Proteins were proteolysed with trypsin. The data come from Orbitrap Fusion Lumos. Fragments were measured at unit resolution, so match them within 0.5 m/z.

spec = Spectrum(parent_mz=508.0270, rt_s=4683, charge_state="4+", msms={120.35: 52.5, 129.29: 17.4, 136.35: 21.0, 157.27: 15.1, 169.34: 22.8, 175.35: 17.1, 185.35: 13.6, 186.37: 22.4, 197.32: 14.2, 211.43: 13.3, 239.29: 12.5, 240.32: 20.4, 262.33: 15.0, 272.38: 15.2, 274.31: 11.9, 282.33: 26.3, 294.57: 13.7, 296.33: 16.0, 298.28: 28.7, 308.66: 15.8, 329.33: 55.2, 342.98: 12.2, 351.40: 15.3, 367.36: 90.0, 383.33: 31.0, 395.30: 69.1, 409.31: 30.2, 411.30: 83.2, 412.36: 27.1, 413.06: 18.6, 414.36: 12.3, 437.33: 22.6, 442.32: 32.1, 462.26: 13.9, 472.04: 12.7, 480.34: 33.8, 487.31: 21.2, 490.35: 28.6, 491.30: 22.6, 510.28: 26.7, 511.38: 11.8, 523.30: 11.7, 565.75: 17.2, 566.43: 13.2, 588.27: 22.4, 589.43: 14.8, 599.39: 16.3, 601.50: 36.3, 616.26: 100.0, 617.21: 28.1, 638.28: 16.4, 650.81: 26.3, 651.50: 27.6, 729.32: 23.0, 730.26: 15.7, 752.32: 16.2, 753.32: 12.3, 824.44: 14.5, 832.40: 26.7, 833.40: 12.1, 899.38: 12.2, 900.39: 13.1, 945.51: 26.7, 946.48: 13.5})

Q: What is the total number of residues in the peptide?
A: Length: 17 residues.

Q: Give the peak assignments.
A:
  329.33 y_3 +GPR
  442.32 y_4 +L
  832.40 y_7 +FNE
  945.51 y_8 +L
  565.75 y_9++ +K(cam)
  601.50 y_10++ +A
  650.81 y_11++ +V
  487.31 b_4
  616.26 b_5 +E
  308.66 b_5++
  729.32 b_6 +I
  899.38 b_8 +VA
  599.39 b_10++ +K(cam)L
  588.27 a_5
  617.21 b_5 M+1
  833.40 y_7 M+1
  946.48 y_8 M+1

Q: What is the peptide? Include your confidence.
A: TRDNEIVAK(cam)LFNELGPR
Est. probability: 90%
Runners-up: -